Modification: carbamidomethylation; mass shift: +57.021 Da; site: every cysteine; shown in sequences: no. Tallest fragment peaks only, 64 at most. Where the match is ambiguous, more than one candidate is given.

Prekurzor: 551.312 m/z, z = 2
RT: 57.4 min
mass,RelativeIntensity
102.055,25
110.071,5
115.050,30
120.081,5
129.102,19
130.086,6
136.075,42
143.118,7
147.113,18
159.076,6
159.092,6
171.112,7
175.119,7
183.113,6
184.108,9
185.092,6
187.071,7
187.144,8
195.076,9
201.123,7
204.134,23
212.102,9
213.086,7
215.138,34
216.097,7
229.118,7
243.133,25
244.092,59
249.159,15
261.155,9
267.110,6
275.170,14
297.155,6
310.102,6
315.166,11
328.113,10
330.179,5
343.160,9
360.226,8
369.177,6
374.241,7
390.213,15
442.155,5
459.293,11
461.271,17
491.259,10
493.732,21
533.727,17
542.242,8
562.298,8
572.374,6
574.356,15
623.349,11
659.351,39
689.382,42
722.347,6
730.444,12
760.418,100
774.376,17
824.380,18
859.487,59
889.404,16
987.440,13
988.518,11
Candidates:
1. LEESAIVVNK	99%
Mods: none | Elemental formula: C48H84N12O17 | Theoretical neutral mass: 1100.6077 Da | Matched intensity: 23% | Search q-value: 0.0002 | Measured neutral mass: 1100.609 Da
Peak identities: y1 (147.113) | y2 (261.155) | y3 (360.226) | y4 (459.293) | y5 (572.374) | y7 (730.444) | y8 (859.487) | b2 (243.133) | y1-H2O (129.102) | y1-NH3 (130.086) | a2 (215.138) | imm E (102.055)
Looks chimeric with: NPDDPATWGK, charge 2, m/z 550.75; its peaks: y2 (204.134) | b2 (212.102) | y3 (390.213) | b4 (442.155) | y4 (491.259) | y5 (562.298) | y6 (659.351) | y7 (774.376) | y8 (889.404)

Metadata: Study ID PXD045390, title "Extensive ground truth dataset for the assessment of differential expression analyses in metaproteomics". The digestion used trypsin. The fragmentation method was HCD, and the measurements were made on Orbitrap Exploris 480.